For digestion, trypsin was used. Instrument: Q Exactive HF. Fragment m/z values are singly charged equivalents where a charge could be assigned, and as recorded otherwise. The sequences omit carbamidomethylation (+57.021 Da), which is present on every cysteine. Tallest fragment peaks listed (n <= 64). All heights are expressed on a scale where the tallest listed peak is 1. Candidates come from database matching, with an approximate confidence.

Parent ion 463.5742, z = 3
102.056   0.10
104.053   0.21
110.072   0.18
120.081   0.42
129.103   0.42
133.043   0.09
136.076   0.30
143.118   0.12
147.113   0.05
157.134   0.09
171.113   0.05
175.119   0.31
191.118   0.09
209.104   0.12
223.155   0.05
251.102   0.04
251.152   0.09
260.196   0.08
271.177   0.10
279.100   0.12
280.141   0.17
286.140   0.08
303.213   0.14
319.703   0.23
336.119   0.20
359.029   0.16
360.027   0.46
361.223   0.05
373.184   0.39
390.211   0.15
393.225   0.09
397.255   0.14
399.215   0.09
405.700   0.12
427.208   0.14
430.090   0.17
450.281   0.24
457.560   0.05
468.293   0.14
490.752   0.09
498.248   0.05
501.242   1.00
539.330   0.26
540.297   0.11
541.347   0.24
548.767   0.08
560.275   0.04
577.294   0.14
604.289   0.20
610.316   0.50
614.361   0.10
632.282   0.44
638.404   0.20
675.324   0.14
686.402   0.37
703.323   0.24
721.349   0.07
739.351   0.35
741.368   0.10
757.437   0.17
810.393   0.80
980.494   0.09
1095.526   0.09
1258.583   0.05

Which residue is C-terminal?
Lysine [K].

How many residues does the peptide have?
12 residues long.

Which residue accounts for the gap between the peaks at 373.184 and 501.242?
For a gap of 128.058, the match is glutamine (Q), with residue mass 128.059.

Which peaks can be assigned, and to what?
mz,ion
104.053,imm M
110.072,imm H
120.081,imm F
129.103,y(1)-H2O
147.113,y(1)
260.196,y(2)
280.141,internal-AAH
373.184,b(3)
393.225,internal-AAHI
397.255,y(3)
427.208,internal-FAAH
450.281,y(4)-H2O
468.293,y(4)
501.242,b(4)
539.330,y(5)
604.289,a(5)
632.282,b(5)
675.324,a(6)
686.402,y(6)
703.323,b(6)
757.437,y(7)

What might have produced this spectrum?
RTDQMAFAAHIK
Conf.: secure, 99%